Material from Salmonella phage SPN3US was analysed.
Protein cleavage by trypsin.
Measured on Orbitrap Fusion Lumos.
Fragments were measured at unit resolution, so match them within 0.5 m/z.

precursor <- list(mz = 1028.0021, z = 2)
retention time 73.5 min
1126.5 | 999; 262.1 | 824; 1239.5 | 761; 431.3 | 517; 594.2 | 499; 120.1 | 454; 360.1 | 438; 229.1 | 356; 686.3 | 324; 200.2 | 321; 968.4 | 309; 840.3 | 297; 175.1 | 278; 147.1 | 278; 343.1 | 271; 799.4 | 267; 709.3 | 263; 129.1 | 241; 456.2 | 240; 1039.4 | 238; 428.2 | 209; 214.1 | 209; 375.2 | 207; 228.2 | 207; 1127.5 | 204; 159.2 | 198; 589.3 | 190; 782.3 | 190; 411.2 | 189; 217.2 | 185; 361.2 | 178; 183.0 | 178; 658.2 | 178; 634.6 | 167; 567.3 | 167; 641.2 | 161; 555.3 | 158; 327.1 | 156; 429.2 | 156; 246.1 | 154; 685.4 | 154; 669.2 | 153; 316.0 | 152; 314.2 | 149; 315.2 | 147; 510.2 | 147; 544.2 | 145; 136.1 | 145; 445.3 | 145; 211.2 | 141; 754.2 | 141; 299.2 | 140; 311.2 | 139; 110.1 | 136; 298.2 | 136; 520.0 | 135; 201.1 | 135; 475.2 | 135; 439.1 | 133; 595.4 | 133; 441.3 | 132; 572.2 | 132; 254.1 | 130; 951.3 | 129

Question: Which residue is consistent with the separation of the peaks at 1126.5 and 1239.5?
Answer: For a gap of 113.0, the match is leucine or isoleucine (L/I), with residue mass 113.1.

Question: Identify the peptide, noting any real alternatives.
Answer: FNVNNNIISAQMDYAGGVK
Reliability: high, 99%
Alternatives: n/a

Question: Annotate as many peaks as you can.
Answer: y1-H2O 129.1, imm. Y 136.1, y1 147.1, y2-H2O 228.2, y2-NH3 229.1, y2 246.1, b2 262.1, b3-H2O or y4-NH3 343.1, y4 360.1, y5 431.3, b4 475.2, b5-NH3 572.2, b5 589.3, y6 594.2, b6-NH3 686.3, y7 709.3, y8 840.3, y9 968.4, y10 1039.4, y11 1126.5, y11 isotope 1127.5, y12 1239.5

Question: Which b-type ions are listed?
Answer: b2, b4 and b5.

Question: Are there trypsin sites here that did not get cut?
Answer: Count: 0.

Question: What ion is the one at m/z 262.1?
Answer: m/z 262.1 is labelled b2, which refers to the first 2 residues (FN), charge 1+.